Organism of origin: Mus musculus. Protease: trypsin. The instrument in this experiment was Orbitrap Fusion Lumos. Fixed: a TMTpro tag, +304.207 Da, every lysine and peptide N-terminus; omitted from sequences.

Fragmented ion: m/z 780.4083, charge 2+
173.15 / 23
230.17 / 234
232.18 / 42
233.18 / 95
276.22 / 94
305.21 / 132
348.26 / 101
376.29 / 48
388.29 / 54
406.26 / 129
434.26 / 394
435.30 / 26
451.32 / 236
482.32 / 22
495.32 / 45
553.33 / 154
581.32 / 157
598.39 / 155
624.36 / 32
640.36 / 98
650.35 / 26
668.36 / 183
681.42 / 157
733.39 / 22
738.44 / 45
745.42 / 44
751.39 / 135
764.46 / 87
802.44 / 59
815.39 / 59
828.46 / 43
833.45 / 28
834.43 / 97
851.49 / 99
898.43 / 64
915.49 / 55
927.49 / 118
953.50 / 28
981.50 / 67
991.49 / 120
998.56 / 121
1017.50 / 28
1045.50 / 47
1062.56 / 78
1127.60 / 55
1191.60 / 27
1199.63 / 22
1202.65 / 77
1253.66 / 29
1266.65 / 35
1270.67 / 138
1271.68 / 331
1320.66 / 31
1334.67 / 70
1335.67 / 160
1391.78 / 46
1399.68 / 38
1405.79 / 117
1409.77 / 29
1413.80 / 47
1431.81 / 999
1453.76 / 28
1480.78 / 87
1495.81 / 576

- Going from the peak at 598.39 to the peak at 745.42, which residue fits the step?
  The spacing of 147.03 matches methionine (M) with oxidation, whose residue mass is 147.04.

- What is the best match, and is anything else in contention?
  EFSM[+15.9949]M[+15.9949]FK
Conf.: confident

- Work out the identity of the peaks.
  451.32 y1 | 598.39 y2 | 745.42 y3 | 434.26 b1 | 581.32 b2 | 668.36 b3 | 815.39 b4 | 681.42 y3-CH4SO | 828.46 y4-CH4SO | 915.49 y5-CH4SO | 1062.56 y6-CH4SO | 650.35 b3-H2O | 751.39 b4-CH4SO | 898.43 b5-CH4SO | 1045.50 b6-CH4SO | 406.26 a1 | 553.33 a2 | 640.36 a3 | 305.21 whole tag

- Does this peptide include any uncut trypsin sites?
  No missed cleavages.

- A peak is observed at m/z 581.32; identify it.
  The signal at m/z 581.32 is annotated b2: the first 2 residues (EF), charge 1+.

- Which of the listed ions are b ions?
  b1, b2, b3 and b4.

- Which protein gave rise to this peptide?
  Spectrin alpha chain, non-erythrocytic 1 (Sptan1, P16546), residues 2327 to 2333.